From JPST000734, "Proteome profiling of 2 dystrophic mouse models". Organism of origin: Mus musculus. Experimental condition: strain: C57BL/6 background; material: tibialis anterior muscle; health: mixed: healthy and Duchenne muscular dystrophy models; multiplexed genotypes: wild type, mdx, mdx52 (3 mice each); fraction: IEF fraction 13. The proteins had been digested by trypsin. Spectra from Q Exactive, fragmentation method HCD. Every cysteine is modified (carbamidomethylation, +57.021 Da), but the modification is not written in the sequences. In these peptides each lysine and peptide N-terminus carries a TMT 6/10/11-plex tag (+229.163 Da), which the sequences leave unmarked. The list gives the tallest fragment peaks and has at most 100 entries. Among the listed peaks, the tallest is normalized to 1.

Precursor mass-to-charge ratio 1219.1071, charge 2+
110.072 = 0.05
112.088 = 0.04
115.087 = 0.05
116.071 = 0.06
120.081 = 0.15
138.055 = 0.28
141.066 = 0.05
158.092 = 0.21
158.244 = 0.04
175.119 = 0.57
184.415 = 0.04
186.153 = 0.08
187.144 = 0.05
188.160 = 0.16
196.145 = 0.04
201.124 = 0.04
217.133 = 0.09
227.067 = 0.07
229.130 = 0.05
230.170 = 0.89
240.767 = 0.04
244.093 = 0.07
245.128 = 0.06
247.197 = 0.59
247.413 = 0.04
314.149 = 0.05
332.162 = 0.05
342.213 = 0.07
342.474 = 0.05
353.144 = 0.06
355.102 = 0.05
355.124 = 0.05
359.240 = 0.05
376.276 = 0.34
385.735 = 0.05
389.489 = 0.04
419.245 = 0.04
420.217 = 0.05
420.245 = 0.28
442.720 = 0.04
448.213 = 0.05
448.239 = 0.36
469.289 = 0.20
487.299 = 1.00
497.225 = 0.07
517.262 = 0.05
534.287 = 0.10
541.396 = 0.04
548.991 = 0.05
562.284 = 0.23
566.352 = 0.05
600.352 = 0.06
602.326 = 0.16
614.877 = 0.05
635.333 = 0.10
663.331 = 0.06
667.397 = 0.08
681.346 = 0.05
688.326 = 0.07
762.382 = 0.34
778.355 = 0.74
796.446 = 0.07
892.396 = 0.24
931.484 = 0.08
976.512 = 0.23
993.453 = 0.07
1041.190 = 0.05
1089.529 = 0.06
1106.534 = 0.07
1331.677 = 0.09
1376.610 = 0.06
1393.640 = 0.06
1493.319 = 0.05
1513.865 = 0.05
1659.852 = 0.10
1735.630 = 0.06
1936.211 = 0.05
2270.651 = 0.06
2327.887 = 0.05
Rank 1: W(+31.99)NTDNTLGTEITVEDQLAR
Match confidence: 90%
Competing matches: none found
Modifications: dioxidation on W1
Molecular formula: C100[13C]4H166N27[15N]O39
Monoisotopic mass: 2436.1972 Da
Intensity explained: 57%
From protein: Non-selective voltage-gated ion channel VDAC1 (Vdac1, Q60932)
Position in protein: 88-106
Taxon: Mus musculus
Precursor neutral mass: 2436.200 Da
Ions assigned: 175.119 is y1; 359.240 is y3; 487.299 is y4; 602.326 is y5; 931.484 is y8; 1331.677 is y12; 1659.852 is y15; 448.239 is b1; 562.284 is b2; 663.331 is b3; 778.355 is b4; 892.396 is b5; 993.453 is b6; 1106.534 is b7; 1393.640 is b10; 158.092 is y1-NH3; 229.130 is y2-NH3; 342.213 is y3-NH3; 469.289 is y4-H2O; 1376.610 is b10-NH3; 420.245 is a1; 534.287 is a2; 635.333 is a3; 201.124 is TV internal; 244.093 is DQ internal; 112.088 is immonium R-NH3; 230.170 is intact tag